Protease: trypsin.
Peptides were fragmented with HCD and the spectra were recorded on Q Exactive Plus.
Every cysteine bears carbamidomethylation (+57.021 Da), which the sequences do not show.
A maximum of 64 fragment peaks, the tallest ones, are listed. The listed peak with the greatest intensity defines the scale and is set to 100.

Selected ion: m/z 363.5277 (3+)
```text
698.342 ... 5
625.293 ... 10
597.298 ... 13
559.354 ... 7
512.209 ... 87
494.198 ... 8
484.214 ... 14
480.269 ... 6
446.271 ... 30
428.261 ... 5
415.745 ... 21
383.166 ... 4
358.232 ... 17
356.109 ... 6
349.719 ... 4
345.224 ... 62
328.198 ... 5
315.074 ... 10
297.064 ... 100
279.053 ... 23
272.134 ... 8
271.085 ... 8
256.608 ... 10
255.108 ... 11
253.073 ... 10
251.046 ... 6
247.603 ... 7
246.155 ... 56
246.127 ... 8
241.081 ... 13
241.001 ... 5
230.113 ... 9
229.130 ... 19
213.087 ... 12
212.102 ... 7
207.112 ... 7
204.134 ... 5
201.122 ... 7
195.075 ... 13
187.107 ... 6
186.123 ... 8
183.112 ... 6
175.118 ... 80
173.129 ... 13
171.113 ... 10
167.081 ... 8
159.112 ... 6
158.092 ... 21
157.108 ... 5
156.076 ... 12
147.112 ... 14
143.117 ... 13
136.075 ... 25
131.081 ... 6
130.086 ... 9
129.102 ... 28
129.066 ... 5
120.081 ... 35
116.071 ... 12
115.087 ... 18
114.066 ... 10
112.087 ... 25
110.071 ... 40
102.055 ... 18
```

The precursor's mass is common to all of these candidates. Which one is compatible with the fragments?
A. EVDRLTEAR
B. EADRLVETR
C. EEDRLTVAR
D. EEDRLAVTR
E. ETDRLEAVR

C, which is EEDRLTVAR.

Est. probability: 0.99
Matched peaks: 102.055 = a1; 112.087 = imm. R-NH3; 143.117 = int. VA-CO; 157.108 = y1-H2O; 158.092 = y1-NH3; 171.113 = int. VA; 173.129 = int. TV-CO; 175.118 = y1; 183.112 = int. TV-H2O; 201.122 = int. TV; 229.130 = y2-NH3; 241.081 = b2-H2O; 246.155 = y2; 256.608 = b4-H2O++; 272.134 = int. DR; 328.198 = y3-NH3; 345.224 = y3; 349.719 = y6-NH3++; 356.109 = b3-H2O; 358.232 = y6++; 415.745 = y7++; 428.261 = y4-H2O; 446.271 = y4; 480.269 = y8++; 512.209 = b4-H2O; 559.354 = y5; 625.293 = b5-H2O